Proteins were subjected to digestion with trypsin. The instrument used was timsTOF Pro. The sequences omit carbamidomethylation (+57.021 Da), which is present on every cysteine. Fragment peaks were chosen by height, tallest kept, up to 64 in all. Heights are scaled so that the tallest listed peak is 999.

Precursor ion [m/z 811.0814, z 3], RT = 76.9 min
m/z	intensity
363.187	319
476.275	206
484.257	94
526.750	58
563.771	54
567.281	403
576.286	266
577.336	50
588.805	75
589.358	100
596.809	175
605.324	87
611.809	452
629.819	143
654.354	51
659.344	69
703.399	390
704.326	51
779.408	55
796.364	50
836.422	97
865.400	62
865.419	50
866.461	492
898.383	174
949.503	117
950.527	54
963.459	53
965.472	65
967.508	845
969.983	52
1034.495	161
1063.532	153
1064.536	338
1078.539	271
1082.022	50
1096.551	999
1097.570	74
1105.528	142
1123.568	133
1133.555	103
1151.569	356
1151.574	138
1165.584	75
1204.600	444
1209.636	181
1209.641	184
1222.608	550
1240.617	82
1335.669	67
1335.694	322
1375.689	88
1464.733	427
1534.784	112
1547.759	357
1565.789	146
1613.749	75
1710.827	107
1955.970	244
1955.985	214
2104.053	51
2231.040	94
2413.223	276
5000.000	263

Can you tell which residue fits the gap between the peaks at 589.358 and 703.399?
The two peaks differ by 114.041; this matches asparagine (N), residue mass 114.043.

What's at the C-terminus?
Lysine, written K.

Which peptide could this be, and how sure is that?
{"VAVGIHGSDIDSAIETYNLLSEK": 0.99}

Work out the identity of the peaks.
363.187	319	y(3)
476.275	206	y(4)
484.257	94	y(8)²⁺
526.750	58	?
563.771	54	?
567.281	403	b(12)-H2O²⁺
576.286	266	b(12)²⁺
577.336	50	b(6)
588.805	75	?
589.358	100	y(5)
596.809	175	y(10)-NH3²⁺
605.324	87	y(10)²⁺
611.809	452	b(13)²⁺
629.819	143	?
654.354	51	?
659.344	69	b(14)-H2O²⁺
703.399	390	y(6)
704.326	51	?
779.408	55	?
796.364	50	?
836.422	97	b(9)
865.400	62	?
865.419	50	?
866.461	492	y(7)
898.383	174	?
949.503	117	b(10)
950.527	54	?
963.459	53	?
965.472	65	?
967.508	845	y(8)
969.983	52	b(19)-NH3²⁺
1034.495	161	?
1063.532	153	?
1064.536	338	b(11)
1078.539	271	b(21)²⁺
1082.022	50	?
1096.551	999	y(9)
1097.570	74	?
1105.528	142	?
1123.568	133	a(12)
1133.555	103	b(12)-H2O
1151.569	356	b(12)
1151.574	138	?
1165.584	75	?
1204.600	444	b(13)-H2O
1209.636	181	y(10)
1209.641	184	?
1222.608	550	b(13)
1240.617	82	?
1335.669	67	?
1335.694	322	b(14)
1375.689	88	?
1464.733	427	b(15)
1534.784	112	?
1547.759	357	b(16)-H2O
1565.789	146	b(16)
1613.749	75	?
1710.827	107	y(15)
1955.970	244	b(19)
1955.985	214	?
2104.053	51	?
2231.040	94	?
2413.223	276	?
5000.000	263	?

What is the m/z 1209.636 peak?
m/z 1209.636 corresponds to y(10), i.e. the last 10 residues (IETYNLLSEK), charge 1+.

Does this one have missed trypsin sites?
Missed sites: 0.

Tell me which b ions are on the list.
b6, b9, b10, b11, b12, b13, b14, b15, b16, b19 and b21.

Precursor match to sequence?
Since the calculated m/z is 811.0832, the error works out to -2.2 ppm.